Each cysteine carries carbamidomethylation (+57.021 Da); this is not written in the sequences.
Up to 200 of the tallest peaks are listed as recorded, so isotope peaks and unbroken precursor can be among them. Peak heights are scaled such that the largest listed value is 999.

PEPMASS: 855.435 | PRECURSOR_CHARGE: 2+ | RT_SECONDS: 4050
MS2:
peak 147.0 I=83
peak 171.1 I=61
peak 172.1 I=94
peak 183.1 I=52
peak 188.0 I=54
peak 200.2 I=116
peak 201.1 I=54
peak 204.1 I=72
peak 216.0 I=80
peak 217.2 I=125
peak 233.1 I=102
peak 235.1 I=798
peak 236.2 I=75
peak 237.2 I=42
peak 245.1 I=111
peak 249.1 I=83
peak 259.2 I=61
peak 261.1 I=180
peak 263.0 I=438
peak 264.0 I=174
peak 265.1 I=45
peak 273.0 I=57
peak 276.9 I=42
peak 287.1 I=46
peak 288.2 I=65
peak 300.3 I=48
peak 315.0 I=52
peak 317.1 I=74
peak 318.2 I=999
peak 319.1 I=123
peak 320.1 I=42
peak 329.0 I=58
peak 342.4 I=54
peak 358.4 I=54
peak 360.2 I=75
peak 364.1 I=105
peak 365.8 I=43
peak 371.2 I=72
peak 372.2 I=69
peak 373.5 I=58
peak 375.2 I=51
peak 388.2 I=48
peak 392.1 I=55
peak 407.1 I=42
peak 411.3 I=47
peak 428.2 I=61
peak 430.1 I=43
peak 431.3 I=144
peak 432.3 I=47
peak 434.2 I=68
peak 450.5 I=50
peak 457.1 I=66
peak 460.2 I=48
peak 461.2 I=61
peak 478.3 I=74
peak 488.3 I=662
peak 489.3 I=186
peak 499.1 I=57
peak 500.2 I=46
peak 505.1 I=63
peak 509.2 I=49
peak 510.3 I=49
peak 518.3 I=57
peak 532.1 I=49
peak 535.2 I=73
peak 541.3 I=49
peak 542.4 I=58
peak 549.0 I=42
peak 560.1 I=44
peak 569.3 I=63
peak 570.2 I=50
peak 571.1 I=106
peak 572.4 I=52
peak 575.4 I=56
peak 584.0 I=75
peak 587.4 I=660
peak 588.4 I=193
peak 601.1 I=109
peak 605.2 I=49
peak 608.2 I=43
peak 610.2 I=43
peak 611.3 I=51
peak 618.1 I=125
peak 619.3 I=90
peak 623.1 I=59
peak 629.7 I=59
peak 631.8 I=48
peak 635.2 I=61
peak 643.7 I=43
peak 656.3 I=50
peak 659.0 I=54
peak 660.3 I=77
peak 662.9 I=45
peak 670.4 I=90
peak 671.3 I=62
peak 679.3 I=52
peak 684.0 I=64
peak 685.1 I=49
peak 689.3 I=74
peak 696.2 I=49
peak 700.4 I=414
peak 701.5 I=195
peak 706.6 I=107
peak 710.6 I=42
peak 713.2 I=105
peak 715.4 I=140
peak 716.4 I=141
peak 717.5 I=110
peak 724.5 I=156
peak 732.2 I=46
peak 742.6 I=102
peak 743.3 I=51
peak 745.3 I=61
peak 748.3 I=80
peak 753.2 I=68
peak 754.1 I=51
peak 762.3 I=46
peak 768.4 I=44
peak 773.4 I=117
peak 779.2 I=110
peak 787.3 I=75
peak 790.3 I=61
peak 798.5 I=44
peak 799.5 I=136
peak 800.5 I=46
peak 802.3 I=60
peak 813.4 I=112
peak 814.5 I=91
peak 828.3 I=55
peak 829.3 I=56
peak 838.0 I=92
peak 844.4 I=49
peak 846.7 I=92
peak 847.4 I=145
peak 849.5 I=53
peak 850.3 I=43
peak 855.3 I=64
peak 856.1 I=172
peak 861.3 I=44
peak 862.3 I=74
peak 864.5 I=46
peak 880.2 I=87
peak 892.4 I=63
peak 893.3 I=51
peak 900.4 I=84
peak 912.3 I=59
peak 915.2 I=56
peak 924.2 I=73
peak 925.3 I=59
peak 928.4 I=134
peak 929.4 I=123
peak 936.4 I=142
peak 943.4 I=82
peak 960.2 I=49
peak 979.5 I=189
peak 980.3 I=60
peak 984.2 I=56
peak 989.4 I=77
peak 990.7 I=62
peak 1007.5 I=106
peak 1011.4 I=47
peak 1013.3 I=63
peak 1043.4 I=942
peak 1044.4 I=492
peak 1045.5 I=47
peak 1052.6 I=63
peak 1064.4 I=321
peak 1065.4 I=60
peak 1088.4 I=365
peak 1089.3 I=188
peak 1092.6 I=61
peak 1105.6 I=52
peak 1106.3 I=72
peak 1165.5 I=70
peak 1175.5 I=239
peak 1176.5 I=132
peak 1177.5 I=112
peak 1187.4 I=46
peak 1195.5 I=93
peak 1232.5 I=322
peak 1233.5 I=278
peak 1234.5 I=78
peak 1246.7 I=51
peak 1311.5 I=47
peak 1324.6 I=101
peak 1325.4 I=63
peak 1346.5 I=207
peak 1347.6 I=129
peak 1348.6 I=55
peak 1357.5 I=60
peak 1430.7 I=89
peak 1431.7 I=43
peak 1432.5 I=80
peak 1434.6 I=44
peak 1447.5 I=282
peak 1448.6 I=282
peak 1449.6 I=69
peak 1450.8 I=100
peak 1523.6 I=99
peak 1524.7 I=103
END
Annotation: 318.2 = y4; 235.1 = a2; 488.3 = y6; 587.4 = y7; 263.0 = b2; 700.4 = y8; 1088.4 = y11; 1232.5 = y13; 1447.5 = y15; 1448.6 = y15 13C; 1233.5 = y13 13C; 1175.5 = y12; 1346.5 = y14; 701.5 = y8 13C; 588.4 = y7 13C; 1089.3 = y11 13C; 489.3 = y6 13C; 261.1 = y3; 724.5 = y15^2; 431.3 = y5; 928.4 = y10; 1176.5 = y12 13C; 1347.6 = y14 13C; 813.4 = y9; 245.1 = b2-H2O; 364.1 = b3; 846.7 = precursor-H2O^2; 1430.7 = y15-NH3; 880.2 = b8-NH3; 147.0 = y1; 535.2 = b5; 204.1 = y2; 569.3 = y7-H2O; 461.2 = b4-NH3; 605.2 = b6-NH3; 460.2 = b4-H2O; 432.3 = y5 13C
Interpretation: YVTNGSCDIIVGIGGGK
How sure: 0.99
Modifications: only the fixed ones
Chemical formula: C73H120N20O25S
Matched intensity: 40%
Protein: Glycerol dehydrogenase (HMPREF0389_00676, D6GPQ3)
Protein positions: 80-96
Protein's organism: Filifactor alocis

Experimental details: Organism: Filifactor alocis. The study compares the whole proteomes of a Filifactor alocis reference strain and nine clinical oral isolates by label-free quantification, in triplicate cultures per strain. Strains carrying the RTX toxin gene ftxA are compared with strains lacking it. Sample conditions: material: cells; medium: fastidious anaerobe agar; time: 3 days; extract: tryptic digest (PreOmics iST). The protease used was trypsin. The fragmentation method was HCD, and the measurements were made on Orbitrap Fusion. MS2 resolution: low (0.5 m/z tolerance).